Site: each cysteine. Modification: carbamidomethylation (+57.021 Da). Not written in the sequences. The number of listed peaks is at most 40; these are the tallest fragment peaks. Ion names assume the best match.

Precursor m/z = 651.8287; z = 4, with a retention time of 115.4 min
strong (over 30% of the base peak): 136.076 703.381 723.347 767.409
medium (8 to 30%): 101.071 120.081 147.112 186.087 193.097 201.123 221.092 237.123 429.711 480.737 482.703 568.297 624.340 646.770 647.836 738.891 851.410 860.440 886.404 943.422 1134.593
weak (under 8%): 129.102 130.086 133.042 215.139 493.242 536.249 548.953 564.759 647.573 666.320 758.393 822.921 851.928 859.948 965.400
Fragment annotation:
  147.112 y1
  1134.593 y11
  624.340 y12++
  703.381 y14++
  738.891 y15++
  767.409 y16++
  859.948 y18++
  221.092 b2
  666.320 b6
  723.347 b7
  886.404 b8
  943.422 b9
  536.249 b10++
  564.759 b11++
  129.102 y1-H2O
  130.086 y1-NH3
  758.393 y16-H2O++
  822.921 y17-NH3++
  193.097 a2
  647.573 prec-NH3++++
  186.087 internal GQ
  201.123 internal LS
  215.139 internal TL
  101.071 Imm-Q
  136.076 Imm-Y
Call: YGPKGYGYGQGAGTLSTDKGESLGIK
Reliability: 0.90
PTMs: none
Molecular formula: C115H178N30O39
Theoretical neutral mass: 2603.2867 Da
Matched intensity: 70%
Bond coverage: 11 of 25
Source protein: Cysteine and glycine-rich protein 1 (CSRP1, P21291)
Position in protein: 66-91
Precursor neutral mass: 2603.286 Da

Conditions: Sample species: Homo sapiens. Sample conditions: material: FFPE prostate tissue; method: super-SILAC spike-in, SAX fractionation, Q Exactive. Protein digestion was performed with trypsin. The experiment used HCD for fragmentation.